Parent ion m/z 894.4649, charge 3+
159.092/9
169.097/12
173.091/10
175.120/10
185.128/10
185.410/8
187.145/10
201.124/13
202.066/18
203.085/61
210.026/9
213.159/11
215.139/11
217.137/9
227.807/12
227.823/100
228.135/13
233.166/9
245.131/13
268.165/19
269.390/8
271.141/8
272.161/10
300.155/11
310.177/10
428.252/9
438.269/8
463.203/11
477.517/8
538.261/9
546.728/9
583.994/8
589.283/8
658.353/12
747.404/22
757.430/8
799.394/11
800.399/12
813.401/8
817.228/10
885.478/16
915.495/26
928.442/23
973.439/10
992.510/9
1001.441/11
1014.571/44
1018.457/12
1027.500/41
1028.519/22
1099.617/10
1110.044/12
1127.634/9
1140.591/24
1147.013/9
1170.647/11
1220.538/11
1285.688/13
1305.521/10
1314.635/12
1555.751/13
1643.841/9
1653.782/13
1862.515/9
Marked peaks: y2 (310.18) | y6 (799.39) | y7 (928.44) | y8 (1027.50) | y9 (1140.59) | b4 (428.25) | b7 (747.40) | b9 (915.50) | b10 (1014.57) | b11 (1127.63) | b6-H2O (658.35) | int. PAV (268.17) | int. ALD (300.16) | int. PAVLG (438.27)
Putative peptide: KALDFTAPAVLGNNEIVEDFNLYK (0.90)
PTMs: none; Monoisotopic mass: 2680.3748 Da; Intensity explained: 28%; Bond coverage: 10 of 23; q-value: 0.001; From protein: 26 kDa antigen (F2N06_02635, A0A6C7UKL4); Protein positions: 6-29; Neutral mass: 2680.373 Da; Order not fixed by the main ion series: K1-D4, F5-A7, P8-A9, G12-E15, D19-L22, Y23-K24

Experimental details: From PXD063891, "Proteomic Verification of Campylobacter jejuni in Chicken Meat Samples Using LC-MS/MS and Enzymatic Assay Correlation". Sampled organism(s): Campylobacter jejuni. Colonies lysed in urea or SDS loading buffer with heat, short SDS-PAGE stacking into one band, in-gel trypsin digestion, desalting; nanoLC C18 20-min gradient, Orbitrap Exploris 240 positive mode DDA. Sample details: material: bacterial colonies isolated from retail chicken meat; medium: selective agar, microaerobic, 37 °C; extract: whole-cell lysate, in-gel trypsin digest. Enzymatic digestion was performed using trypsin. Analysis was carried out on Orbitrap Exploris 240.